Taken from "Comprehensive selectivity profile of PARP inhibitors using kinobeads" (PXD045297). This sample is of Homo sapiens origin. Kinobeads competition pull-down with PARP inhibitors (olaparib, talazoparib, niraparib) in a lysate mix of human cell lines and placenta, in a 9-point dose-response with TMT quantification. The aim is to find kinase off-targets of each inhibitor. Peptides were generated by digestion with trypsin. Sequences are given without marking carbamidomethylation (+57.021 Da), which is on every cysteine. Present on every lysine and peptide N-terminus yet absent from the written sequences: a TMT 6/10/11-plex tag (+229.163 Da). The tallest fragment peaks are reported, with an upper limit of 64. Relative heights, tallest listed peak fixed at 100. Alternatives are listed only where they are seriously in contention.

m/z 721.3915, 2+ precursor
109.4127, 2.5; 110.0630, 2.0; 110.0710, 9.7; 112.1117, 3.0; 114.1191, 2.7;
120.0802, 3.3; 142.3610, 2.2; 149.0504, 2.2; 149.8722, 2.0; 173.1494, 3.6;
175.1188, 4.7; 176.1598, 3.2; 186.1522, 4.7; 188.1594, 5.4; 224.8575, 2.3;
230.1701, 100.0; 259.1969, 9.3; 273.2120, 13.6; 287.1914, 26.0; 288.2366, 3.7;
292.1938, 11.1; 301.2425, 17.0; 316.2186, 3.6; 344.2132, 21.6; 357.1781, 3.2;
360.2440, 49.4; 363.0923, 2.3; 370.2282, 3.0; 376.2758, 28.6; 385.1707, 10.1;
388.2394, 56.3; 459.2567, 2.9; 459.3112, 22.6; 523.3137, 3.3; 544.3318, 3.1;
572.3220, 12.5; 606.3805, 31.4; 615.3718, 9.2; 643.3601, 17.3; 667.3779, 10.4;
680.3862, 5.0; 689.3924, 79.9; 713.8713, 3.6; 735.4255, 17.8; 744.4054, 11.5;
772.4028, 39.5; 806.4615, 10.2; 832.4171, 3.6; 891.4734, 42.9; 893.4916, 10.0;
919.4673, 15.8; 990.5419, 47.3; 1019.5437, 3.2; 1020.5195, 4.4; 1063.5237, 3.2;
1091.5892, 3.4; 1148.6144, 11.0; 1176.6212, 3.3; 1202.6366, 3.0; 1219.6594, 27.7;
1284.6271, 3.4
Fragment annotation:
376.2758: y(1) +K
523.3137: y(2) +M[Oxidation]
287.1914: b(1) +G
388.2394: b(2) +T
572.3220: b(4) +PS
643.3601: b(5) +A
772.4028: b(6) +E
919.4673: b(7) +F
459.3112: y(2)-CH4SO
606.3805: y(3)-CH4SO
735.4255: y(4)-CH4SO
806.4615: y(5)-CH4SO
893.4916: y(6)-CH4SO
990.5419: y(7)-CH4SO
1091.5892: y(8)-CH4SO
370.2282: b(2)-H2O
259.1969: a(1)
360.2440: a(2)
544.3318: a(4)
744.4054: a(6)
891.4734: a(7)
689.3924: prec-CH4SO²⁺
357.1781: internal TPSA
385.1707: internal PSAE
120.0802: imm(F)
230.1701: tag ion
Sequence: GTPSAEFM[Oxidation]K
Match confidence: almost certain
Mass error: -0.3 ppm
Explained intensity: 75%
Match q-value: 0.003
Protein match: Mitogen-activated protein kinase 9 (MAPK9, P45984)
Protein positions: 242-250
Organism: Homo sapiens
Neutral mass: 1440.768 Da